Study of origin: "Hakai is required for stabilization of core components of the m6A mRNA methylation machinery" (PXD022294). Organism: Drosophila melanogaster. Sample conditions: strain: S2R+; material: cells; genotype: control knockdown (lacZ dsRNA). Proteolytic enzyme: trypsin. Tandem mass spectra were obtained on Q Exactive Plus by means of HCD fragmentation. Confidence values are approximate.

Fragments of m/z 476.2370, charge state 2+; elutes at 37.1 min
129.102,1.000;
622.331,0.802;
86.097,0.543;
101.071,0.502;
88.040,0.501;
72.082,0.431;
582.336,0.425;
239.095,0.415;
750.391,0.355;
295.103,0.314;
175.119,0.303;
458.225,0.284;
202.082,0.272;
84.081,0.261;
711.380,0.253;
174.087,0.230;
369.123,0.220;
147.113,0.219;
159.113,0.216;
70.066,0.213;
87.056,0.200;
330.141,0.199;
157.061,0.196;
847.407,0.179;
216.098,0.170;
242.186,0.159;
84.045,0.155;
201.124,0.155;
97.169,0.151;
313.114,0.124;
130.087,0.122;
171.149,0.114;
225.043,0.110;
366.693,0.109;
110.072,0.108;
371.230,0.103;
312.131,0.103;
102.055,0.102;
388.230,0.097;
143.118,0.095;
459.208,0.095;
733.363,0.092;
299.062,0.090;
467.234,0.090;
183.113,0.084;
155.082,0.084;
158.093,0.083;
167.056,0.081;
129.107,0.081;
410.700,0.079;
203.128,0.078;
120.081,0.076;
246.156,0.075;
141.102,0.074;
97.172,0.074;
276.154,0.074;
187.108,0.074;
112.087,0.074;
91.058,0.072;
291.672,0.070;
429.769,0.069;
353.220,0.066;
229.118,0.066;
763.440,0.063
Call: NSQFSNVR, high, 90%
Elemental formula: C39H62N14O14 | Explained intensity: 35% | Order not shown by the fragments: N1-S2, F4-S5, N6-V7
Fragment assignments: 72.082 immonium V; 84.045 immonium Q-NH3; 87.056 a1; 101.071 immonium Q; 112.087 immonium R-NH3; 120.081 immonium F; 158.093 y1-NH3; 174.087 a2; 175.119 y1; 202.082 b2; 312.131 b3-H2O; 313.114 b3-NH3; 330.141 b3; 366.693 y6-H2O^2+; 388.230 y3; 410.700 y7-NH3^2+; 467.234 parent-H2O^2+; 622.331 y5; 733.363 y6-NH3; 750.391 y6